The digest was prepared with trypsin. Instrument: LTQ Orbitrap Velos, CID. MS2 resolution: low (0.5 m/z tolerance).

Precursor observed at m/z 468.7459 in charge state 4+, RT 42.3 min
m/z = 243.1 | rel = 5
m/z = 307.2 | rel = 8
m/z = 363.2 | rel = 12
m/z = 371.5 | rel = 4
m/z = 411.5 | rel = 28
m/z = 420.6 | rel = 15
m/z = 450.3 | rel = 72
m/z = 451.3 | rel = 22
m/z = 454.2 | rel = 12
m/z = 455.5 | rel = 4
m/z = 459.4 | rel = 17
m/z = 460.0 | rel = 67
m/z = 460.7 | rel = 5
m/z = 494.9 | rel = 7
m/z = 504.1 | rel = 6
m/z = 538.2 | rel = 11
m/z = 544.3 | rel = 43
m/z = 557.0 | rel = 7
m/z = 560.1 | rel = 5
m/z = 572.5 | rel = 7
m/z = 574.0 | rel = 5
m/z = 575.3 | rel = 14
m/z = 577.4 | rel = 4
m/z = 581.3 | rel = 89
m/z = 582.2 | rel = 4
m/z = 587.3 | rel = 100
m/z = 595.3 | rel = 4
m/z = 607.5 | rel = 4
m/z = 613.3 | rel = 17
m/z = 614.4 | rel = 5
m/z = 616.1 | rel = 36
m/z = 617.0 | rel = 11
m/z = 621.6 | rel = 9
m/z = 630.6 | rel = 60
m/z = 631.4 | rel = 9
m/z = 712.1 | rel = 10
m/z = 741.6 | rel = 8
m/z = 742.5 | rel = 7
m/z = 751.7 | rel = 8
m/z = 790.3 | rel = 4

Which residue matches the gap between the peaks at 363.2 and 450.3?
The gap equals 87.1 and corresponds to serine (S), which has a residue mass of 87.0.

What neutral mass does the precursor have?
Result 1870.954 Da; calc: (m/z − 1.00728) × 4.

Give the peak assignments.
587.3 y14+++, 450.3 y4, 630.6 b10++ or y10++, 544.3 y13+++, 451.3 y4 13C, 613.3 y5 or b5, 420.6 y10+++ or b10+++, 363.2 y3, 712.1 b11++, 621.6 b10-H2O++ or y10-H2O++, 751.7 y12++, 243.1 b2

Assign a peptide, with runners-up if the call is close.
LEKIEEKIEFYSSEK [99%]

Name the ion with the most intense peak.
The signal at m/z 587.3 corresponds to y14+++, namely the last 14 residues (EKIEEKIEFYSSEK), charge 3+.